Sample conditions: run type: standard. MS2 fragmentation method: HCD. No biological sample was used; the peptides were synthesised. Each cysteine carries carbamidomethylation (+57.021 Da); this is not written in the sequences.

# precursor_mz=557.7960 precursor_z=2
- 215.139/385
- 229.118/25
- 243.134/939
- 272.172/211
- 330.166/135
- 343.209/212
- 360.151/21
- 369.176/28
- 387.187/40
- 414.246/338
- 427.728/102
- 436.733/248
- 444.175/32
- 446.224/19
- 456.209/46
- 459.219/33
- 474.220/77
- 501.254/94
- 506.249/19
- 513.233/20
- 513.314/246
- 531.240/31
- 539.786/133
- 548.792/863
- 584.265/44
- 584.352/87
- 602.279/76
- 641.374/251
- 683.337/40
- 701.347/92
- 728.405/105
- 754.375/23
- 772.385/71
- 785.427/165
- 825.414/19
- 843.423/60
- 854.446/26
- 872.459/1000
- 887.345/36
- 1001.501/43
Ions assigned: {"272.172": "y(2) +PR", "343.209": "y(3) +A", "414.246": "y(4) +A", "513.314": "y(5) +V", "584.352": "y(6) +A", "641.374": "y(7) +G", "728.405": "y(8) +S", "785.427": "y(9) +G", "872.459": "y(10) +S", "436.733": "y(10)^2", "1001.501": "y(11) +E", "501.254": "y(11)^2", "243.134": "b(2) +LE", "330.166": "b(3) +S", "387.187": "b(4) +G", "474.220": "b(5) +S", "531.240": "b(6) +G", "602.279": "b(7) +A", "701.347": "b(8) +V", "772.385": "b(9) +A", "843.423": "b(10) +A", "854.446": "y(10)-18", "427.728": "y(10)-18^2", "369.176": "b(4)-18", "456.209": "b(5)-18", "513.233": "b(6)-18", "584.265": "b(7)-18", "683.337": "b(8)-18", "754.375": "b(9)-18", "825.414": "b(10)-18", "215.139": "a(2)", "446.224": "a(5)", "548.792": "precursor-18^2"}
Interpretation: LESGSGAVAAPR, almost certain
Mods: none
Precursor error: -0.3 ppm
Intensity explained: 95%
Stretches of unproven order: P11-R12